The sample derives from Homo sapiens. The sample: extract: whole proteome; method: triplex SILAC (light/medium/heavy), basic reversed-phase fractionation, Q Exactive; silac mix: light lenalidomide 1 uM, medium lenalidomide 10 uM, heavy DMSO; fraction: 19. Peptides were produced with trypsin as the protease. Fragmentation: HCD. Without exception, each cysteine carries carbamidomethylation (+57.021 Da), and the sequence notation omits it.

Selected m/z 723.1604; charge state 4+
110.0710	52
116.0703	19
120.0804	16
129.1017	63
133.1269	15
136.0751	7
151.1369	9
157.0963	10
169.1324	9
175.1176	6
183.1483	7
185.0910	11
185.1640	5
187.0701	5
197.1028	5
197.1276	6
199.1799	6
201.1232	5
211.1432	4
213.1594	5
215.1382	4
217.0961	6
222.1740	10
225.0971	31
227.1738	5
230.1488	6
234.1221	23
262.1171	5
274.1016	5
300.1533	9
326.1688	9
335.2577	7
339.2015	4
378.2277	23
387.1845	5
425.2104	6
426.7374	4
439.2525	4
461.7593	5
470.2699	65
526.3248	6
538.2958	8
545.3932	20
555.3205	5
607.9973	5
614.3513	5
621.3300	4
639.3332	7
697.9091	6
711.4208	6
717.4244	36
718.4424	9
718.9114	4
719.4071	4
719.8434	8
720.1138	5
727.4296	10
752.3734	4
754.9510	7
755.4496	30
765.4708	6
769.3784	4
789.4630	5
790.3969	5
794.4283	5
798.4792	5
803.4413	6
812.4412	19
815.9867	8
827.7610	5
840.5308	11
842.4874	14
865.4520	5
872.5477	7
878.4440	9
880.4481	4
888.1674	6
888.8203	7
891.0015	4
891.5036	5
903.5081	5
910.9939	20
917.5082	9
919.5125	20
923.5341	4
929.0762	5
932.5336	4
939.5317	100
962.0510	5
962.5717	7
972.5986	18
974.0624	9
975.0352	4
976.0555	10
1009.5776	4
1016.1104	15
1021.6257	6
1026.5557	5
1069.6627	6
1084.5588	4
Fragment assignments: y_1 +R at 175.1176, y_6 at 755.4496, y_6 2+ at 378.2277, y_7 +S at 842.4874, y_8 +P at 939.5317, y_8 2+ at 470.2699, y_10 2+ +GL at 555.3205, y_17 2+ at 910.9939, y_18 2+ +K at 975.0352, y_25 3+ at 888.1674, b_6 at 614.3513, b_7 +L at 727.4296, b_10 +LTK at 1069.6627, b_13 2+ +PVE at 697.9091, b_17 2+ at 891.0015, b_18 2+ +G at 919.5125, b_19 2+ +L at 976.0555, y_8-NH3 2+ at 461.7593, b_2-NH3 at 211.1432, b_10-H2O 2+ at 526.3248, b_15-NH3 2+ at 789.4630, precursor-NH3 4+ at 718.9114, int(GDT) at 274.1016, int(PVE) at 326.1688, int(LGDT) at 387.1845, int(PVEI) at 439.2525, b_17 2+ isotope at 891.5036
Assignment: KVLGDTLLTKPVEISADGLPSPNQLKR
Reliability: 99%
Runners-up: none found
Mods: none
Chemical formula: C128H221N35O40
Mass error: -7.3 ppm
Explained intensity: 35%
Protein match: 1-phosphatidylinositol 4,5-bisphosphate phosphodiesterase gamma-1 (PLCG1, P19174)
Residues: 431-457
Organism: Homo sapiens
Precursor neutral mass: 2888.612 Da